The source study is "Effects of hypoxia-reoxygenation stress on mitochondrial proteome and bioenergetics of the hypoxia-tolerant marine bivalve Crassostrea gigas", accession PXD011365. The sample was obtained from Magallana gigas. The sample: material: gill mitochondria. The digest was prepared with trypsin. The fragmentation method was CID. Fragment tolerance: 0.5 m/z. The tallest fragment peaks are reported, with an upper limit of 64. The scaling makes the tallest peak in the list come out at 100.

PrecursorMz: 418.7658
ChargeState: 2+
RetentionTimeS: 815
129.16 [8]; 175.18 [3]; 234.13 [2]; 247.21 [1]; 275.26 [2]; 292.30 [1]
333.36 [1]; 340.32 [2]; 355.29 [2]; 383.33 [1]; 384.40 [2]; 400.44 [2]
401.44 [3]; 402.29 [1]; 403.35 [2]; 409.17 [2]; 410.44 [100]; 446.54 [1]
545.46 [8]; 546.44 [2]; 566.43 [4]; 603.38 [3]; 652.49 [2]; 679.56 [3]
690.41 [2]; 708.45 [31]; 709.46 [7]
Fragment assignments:
  129.16 y1-H2O
  234.13 y2
  545.46 y5
  546.44 y5 13C
  603.38 b5
  708.45 y6
  709.46 y6 13C
Best hit: KYVIVSK - confident
Modified residues: none
Molecular formula: C40H69N9O10
Calculated mass: 835.5167 Da
Precursor error: +0.4 ppm
Intensity explained: 30%
Cleavages seen: 3 of 6
Specificity: one end was not made by the enzyme
Order taken from the database: V3-V5, S6-K7